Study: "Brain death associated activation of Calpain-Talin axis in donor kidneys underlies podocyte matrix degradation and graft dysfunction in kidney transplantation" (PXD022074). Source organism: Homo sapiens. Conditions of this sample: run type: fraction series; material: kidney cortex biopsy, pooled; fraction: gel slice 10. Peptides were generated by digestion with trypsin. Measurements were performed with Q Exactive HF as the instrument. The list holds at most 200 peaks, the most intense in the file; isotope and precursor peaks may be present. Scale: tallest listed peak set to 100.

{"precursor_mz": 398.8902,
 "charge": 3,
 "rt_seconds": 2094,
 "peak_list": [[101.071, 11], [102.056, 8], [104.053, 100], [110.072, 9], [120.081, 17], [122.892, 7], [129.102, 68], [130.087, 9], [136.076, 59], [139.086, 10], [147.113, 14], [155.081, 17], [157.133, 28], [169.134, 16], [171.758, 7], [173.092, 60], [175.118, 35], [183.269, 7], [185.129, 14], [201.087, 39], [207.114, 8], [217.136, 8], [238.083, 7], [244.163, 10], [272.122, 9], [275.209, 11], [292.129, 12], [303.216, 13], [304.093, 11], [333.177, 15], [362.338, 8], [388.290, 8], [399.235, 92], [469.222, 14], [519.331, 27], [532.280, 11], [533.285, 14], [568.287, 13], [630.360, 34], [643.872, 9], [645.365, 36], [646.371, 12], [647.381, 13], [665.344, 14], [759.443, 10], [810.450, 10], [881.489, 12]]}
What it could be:
1. IAEAYQMLKK, probability 0.99
Theoretical neutral mass: 1193.6478 Da
Protein: ADP-ribosylation factor-binding protein GGA1 (GGA1, Q9UJY5)
Residues: 132-141
Protein's organism: Homo sapiens
Identified fragments:
m/z 101.071: immonium Q
m/z 102.056: immonium E
m/z 104.053: immonium M
m/z 129.102: y1-18
m/z 130.087: y1-17
m/z 136.076: immonium Y
m/z 147.113: y1
m/z 157.133: a2
m/z 173.092: int AE-28
m/z 185.129: b2
m/z 201.087: int AE
m/z 272.122: int AEA
m/z 275.209: y2
m/z 292.129: int YQ
m/z 388.290: y3
m/z 519.331: y4
m/z 532.280: y9-18^2+
m/z 630.360: y5-17
m/z 647.381: y5
m/z 810.450: y6
m/z 881.489: y7